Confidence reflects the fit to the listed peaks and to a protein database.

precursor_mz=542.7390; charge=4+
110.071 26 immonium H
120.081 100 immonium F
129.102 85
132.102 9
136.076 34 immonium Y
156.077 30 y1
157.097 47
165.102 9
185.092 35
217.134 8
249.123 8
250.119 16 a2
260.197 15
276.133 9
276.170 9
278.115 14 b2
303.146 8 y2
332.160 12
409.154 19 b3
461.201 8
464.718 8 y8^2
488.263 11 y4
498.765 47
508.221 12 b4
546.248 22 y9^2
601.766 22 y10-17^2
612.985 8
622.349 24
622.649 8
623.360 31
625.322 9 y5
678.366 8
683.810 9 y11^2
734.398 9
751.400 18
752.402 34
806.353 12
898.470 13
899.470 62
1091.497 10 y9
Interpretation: NYMVYMFQYDSTHGKFH
Posterior probability: 99%
Modified residues: none
Formula: C100H134N24O27S2
Monoisotopic mass: 2166.9292 Da
Mass error: -1.0 ppm
Protein match: Glyceraldehyde-3-phosphate dehydrogenase (GAPDH, P04406)
Position in protein: 41-57

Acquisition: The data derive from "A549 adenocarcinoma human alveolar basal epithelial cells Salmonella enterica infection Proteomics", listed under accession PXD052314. Organisms in this study: Escherichia coli and Homo sapiens. No digest: the peptides were measured without adding a protease. The mass spectrometer used was Orbitrap Exploris 480, with HCD as the fragmentation method.